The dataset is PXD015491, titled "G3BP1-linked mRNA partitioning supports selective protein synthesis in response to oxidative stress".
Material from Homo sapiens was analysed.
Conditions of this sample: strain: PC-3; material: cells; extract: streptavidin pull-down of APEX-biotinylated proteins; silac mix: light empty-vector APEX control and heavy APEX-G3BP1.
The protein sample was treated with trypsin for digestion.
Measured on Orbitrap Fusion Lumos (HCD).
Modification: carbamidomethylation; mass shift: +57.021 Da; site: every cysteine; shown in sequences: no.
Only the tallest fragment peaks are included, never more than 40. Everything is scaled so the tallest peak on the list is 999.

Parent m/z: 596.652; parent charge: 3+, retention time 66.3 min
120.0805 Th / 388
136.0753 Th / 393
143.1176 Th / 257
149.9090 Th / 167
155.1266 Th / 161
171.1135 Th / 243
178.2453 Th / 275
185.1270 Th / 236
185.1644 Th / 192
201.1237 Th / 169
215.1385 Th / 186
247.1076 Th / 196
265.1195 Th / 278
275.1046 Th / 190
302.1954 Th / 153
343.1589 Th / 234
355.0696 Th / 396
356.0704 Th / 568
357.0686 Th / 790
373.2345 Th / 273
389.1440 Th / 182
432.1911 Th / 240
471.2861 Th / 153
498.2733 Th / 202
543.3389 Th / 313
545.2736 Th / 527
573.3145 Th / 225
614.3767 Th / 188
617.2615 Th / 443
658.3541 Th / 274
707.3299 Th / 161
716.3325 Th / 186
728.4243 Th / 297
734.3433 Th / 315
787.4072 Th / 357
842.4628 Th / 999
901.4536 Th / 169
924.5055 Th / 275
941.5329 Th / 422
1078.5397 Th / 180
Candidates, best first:
  EYGGLDVLVNNAGIAFK(+8.01): firm, 99%
PTMs: a heavy SILAC label on K17
Calculated monoisotopic mass: 1786.9345 Da
Matched intensity: 52%
Bond coverage: 9 of 16
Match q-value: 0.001
Observed mass: 1786.934 Da
Stretches of unproven order: E1-V7, G13-I14
Peak identities: 842.4628 = y8, 617.2615 = b6-H2O, 941.5329 = y9, 136.0753 = imm Y, 120.0805 = imm F, 734.3433 = b7, 543.3389 = y5, 728.4243 = y7, 265.1195 = a2, 924.5055 = y9-NH3, 373.2345 = y3, 143.1176 = int. GL-CO, 171.1135 = int. GL, 185.1270 = int. IA, 275.1046 = b2-H2O, 614.3767 = y6, 716.3325 = b7-H2O, 389.1440 = b4-H2O, 155.1266 = y1, 302.1954 = y2